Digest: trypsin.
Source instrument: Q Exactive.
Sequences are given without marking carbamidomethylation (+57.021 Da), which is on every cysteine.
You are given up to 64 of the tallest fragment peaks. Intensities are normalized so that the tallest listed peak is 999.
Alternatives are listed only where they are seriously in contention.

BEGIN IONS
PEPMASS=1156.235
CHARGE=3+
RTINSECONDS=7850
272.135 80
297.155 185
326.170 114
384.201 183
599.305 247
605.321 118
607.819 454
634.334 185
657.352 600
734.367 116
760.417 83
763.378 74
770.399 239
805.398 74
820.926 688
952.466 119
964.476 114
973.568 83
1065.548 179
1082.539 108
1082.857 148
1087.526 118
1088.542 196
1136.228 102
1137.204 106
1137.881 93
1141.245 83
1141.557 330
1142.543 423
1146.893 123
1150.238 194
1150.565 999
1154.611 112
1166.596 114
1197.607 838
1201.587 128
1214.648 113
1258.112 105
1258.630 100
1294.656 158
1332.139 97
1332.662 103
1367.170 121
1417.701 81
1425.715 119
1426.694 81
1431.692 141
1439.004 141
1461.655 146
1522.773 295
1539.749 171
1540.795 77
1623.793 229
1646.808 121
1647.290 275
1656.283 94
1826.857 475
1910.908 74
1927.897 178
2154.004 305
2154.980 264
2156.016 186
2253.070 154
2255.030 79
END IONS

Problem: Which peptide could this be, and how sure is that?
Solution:
  GFPFREAFLTQMNASETPEVPPTRETIMNR - firm, 99%

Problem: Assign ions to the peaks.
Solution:
- y5, 634.334
- y6 +E, 763.378
- y10, 1214.648
- y10++, 607.819
- y11++ +V, 657.352
- y13++ +PE, 770.399
- y14++ +T, 820.926
- y17++ +ASE, 964.476
- y21++, 1201.587
- y22++ +L, 1258.112
- y24++ +AF, 1367.170
- y25++ +E, 1431.692
- b5, 605.321
- b6 +E, 734.367
- b7 +A, 805.398
- b8 +F, 952.466
- b9 +L, 1065.548
- b10 +T, 1166.596
- b11 +Q, 1294.656
- b12 +M, 1425.715
- b13 +N, 1539.749
- b16 +ASE, 1826.857
- b17 +T, 1927.897
- b19 +PE, 2154.004
- b20 +V, 2253.070
- b29++, 1646.808
- y2-NH3, 272.135
- y10-NH3, 1197.607
- y10-NH3++, 599.305
- y13-NH3, 1522.773
- y14-NH3, 1623.793
- y19-NH3, 2156.016
- y20-NH3++, 1142.543
- precursor-H2O+++, 1150.238
- precursor-NH3+++, 1150.565
- int(PEV), 326.170

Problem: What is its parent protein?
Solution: Uncharacterized protein (LtaPh_3300100, A0A640KW45, Leishmania tarentolae), residues 135 to 164.

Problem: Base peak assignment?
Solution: The ion at m/z 1150.565 is precursor-NH3+++, corresponding to the whole peptide after loss of ammonia.